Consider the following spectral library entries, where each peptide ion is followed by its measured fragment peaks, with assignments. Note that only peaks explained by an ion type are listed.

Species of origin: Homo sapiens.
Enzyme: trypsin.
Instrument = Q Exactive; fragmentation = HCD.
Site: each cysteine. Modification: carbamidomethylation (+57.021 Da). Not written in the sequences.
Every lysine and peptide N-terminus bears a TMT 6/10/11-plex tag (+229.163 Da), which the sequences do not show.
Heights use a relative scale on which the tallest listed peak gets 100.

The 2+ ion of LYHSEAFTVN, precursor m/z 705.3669
(110.0715) 34 [Imm-H],
(120.0809) 28 [Imm-F],
(133.0608) 26 [y1],
(173.1283) 22 [TV-28 internal],
(201.1234) 9 [TV internal],
(217.0819) 7 [SE internal],
(230.1701) 35 [cleaved tag],
(232.1284) 7 [y2],
(288.1187) 11 [SEA internal],
(315.2593) 8 [a1],
(343.2537) 24 [b1],
(421.2238) 49 [b5-18^2+],
(430.2293) 92 [b5^2+],
(456.7424) 29 [b6-18^2+],
(465.7477) 100 [b6^2+],
(506.3175) 52 [b2],
(580.8007) 32 [b8-18^2+],
(615.3823) 13 [a3],
(643.3764) 39 [b3],
(730.4066) 14 [b4],
(831.4523) 8 [a5],
(859.4509) 28 [b5],
(902.4945) 8 [a6],
(930.4901) 22 [b6],
(1077.5525) 9 [b7]
Assignment confidence: firm

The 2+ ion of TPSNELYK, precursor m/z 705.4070
(230.1706) 100 [cleaved tag],
(303.2234) 29 [a1],
(331.2183) 50 [b1],
(376.2766) 37 [y1],
(428.1794) 8 [PSNE internal],
(539.3401) 29 [y2],
(541.2656) 5 [PSNEL internal],
(629.3483) 4 [b4],
(652.4253) 16 [y3],
(696.4041) 8 [parent-18^2+],
(696.8948) 8 [parent-17^2+],
(730.3954) 6 [a5],
(758.3897) 17 [b5],
(781.4678) 4 [y4],
(871.4665) 9 [b6],
(895.5074) 6 [y5],
(982.5496) 8 [y6],
(1034.5398) 8 [b7],
(1079.5955) 55 [y7]
Assignment confidence: firm

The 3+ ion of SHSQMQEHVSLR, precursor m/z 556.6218
(101.0714) 35 [Imm-Q],
(110.0716) 100 [Imm-H],
(175.1193) 43 [y1],
(209.1402) 15 [HV-28 internal],
(227.6359) 18 [b2^2+],
(230.1707) 46 [cleaved tag],
(237.1344) 12 [HV internal],
(249.0980) 11 [EH-18 internal],
(262.1452) 11 [b3-18^2+],
(267.1094) 17 [EH internal],
(271.1514) 13 [b3^2+],
(317.2009) 22 [b1],
(326.1743) 34 [b4-18^2+],
(335.1799) 37 [b4^2+],
(375.2362) 26 [y3],
(426.2683) 16 [a2],
(454.2622) 40 [b2],
(474.3050) 28 [y4],
(523.2778) 15 [b3-18],
(541.2920) 27 [b3],
(611.3633) 32 [y5],
(669.3517) 22 [b4],
(740.4023) 21 [y6],
(851.4387) 10 [y7-17],
(868.4586) 15 [y7]
Assignment confidence: firm

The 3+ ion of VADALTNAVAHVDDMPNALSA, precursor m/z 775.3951
(104.0532) 8 [Imm-M],
(110.0715) 55 [Imm-H],
(177.0871) 13 [y2],
(201.1234) 8 [LS internal],
(209.1043) 8 [AH internal],
(212.1030) 38 [PN internal],
(230.1705) 24 [cleaved tag],
(283.1404) 15 [PNA internal],
(329.2372) 10 [b1],
(467.1876) 13 [HVDD internal],
(515.3024) 24 [b3],
(586.3392) 22 [b4],
(646.8624) 21 [b11^2+],
(696.3931) 15 [b12^2+],
(699.4242) 21 [b5],
(753.9061) 12 [b13^2+],
(800.4746) 10 [b6],
(802.4199) 8 [b14-18^2+],
(802.9103) 7 [b14-17^2+],
(811.4230) 100 [b14^2+],
(876.9442) 41 [b15^2+],
(914.5135) 10 [b7],
(982.4930) 11 [b17^2+],
(985.5512) 18 [b8],
(1084.6217) 21 [b9],
(1155.6578) 29 [b10]
Assignment confidence: firm

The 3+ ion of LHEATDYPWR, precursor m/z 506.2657
(102.0554) 72 [Imm-E],
(110.0717) 91 [Imm-H],
(136.0759) 91 [Imm-Y],
(159.0918) 12 [Imm-W],
(175.1192) 57 [y1],
(230.1706) 60 [cleaved tag],
(240.6606) 64 [b2^2+],
(256.1447) 12 [PW-28 internal],
(284.1406) 17 [PW internal],
(305.1821) 55 [b3^2+],
(315.2600) 31 [a1],
(340.7010) 17 [b4^2+],
(343.2549) 91 [b1],
(344.1739) 13 [y2-17],
(361.1984) 14 [y2],
(441.2257) 31 [y3-17],
(448.7389) 12 [b6^2+],
(452.3191) 24 [a2],
(458.2519) 60 [y3],
(480.3144) 100 [b2],
(604.2859) 9 [y4-17],
(609.3565) 24 [b3],
(621.3152) 90 [y4],
(736.3396) 19 [y5],
(837.3910) 20 [y6],
(896.4717) 10 [b6],
(908.4279) 13 [y7]
Assignment confidence: firm